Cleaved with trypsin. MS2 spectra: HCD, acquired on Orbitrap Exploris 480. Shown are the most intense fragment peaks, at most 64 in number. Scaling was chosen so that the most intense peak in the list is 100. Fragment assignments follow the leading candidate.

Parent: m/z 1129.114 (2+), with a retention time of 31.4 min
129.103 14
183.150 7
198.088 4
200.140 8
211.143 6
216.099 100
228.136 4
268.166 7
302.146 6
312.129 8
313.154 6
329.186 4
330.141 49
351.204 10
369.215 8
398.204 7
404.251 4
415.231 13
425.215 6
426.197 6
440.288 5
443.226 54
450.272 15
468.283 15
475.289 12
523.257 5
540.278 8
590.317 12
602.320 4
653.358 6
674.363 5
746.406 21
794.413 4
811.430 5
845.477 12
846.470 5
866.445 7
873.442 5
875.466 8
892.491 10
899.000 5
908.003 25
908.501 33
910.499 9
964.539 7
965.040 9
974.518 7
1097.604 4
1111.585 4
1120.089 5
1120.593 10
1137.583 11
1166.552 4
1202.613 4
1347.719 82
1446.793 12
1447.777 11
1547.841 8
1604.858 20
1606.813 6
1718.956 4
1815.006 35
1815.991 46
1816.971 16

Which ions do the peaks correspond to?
{"y3": 404.25, "y4": 475.29, "y5": 590.32, "y7": 746.41, "y8": 845.48, "y9": 974.52, "y10": 1137.58, "y12": 1347.72, "y12^2+": 674.36, "y13": 1446.79, "y14": 1547.84, "y15": 1604.86, "y17": 1815.01, "y17^2+": 908.00, "y18^2+": 964.54, "b2": 216.10, "b3": 330.14, "b4": 443.23, "b5": 540.28, "b6": 653.36, "b8": 811.43, "b9": 910.50, "y1-H2O": 129.10, "y17-H2O^2+": 899.00, "b2-H2O": 198.09, "b3-H2O": 312.13, "b4-H2O": 425.22, "b4-NH3": 426.20, "b5-NH3": 523.26, "b8-NH3": 794.41, "b9-H2O": 892.49, "a3": 302.15, "a4": 415.23, "precursor-NH3^2+": 1120.59, "LP-CO internal": 183.15, "AK internal": 200.14, "LP internal": 211.14, "NL internal": 228.14, "PIG internal": 268.17, "PIGT internal": 369.22, "PIGTV internal": 468.28, "PIYEV internal": 602.32, "y17^2+ iso1": 908.50, "y18^2+ iso1": 965.04}

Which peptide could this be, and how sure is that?
NTNLPIGTVPIYEVGVDAKEK [very strong]